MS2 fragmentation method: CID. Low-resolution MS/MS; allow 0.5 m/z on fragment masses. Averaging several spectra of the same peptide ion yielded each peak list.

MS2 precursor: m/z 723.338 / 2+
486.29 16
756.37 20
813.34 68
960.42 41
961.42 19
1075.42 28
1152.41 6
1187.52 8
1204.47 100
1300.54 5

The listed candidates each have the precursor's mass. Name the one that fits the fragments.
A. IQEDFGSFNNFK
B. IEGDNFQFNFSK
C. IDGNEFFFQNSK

A, namely IQEDFGSFNNFK. For the b and y ions, the match counts are 7 for A, 0 for B and 0 for C.

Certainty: firm
Fragment assignments:
486.29  b4
756.37  y6
813.34  y7
960.42  y8
961.42  y8 isotope
1075.42  y9
1152.41  b10
1187.52  y10-17
1204.47  y10